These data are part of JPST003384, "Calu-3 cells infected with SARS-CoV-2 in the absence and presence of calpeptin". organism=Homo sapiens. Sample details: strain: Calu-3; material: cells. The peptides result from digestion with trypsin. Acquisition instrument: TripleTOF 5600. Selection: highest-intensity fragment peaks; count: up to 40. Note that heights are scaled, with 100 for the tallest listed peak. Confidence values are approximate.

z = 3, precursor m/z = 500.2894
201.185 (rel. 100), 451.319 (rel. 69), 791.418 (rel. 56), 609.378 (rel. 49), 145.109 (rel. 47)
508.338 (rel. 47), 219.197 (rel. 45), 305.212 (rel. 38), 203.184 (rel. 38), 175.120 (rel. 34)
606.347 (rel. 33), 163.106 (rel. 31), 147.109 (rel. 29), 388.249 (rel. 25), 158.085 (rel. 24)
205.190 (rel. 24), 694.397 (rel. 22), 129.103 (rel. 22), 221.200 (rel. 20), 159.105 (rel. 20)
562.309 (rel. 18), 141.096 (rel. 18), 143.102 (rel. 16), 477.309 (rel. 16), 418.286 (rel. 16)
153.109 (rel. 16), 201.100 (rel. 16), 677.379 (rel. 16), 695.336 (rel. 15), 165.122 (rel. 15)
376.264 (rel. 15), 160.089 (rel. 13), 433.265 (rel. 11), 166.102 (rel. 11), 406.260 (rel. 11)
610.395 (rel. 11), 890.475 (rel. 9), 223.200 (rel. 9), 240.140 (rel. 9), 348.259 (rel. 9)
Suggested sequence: (+304.21)-TAEAGGVTGK(+304.21)
Conf.: strong
PTMs: an iTRAQ 8-plex tag on the N-terminus and an iTRAQ 8-plex tag on K10
Molecular formula: C50[13C]14H111N17[15N]2O21
Monoisotopic mass: 1497.8612 Da
Precursor mass error: -9.9 ppm
Explained intensity: 31%
Bond coverage: 7 of 9
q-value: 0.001
Protein match: Poly [ADP-ribose] polymerase 1 (PARP1, P09874)
Taxon: Homo sapiens
Residues the ladder does not order: A2-E3
Fragment annotation: 451.319: y1, 508.338: y2, 609.378: y3, 406.260: b1, 606.347: b3, 677.379: b4, 791.418: b6, 890.475: b7, 305.212: whole tag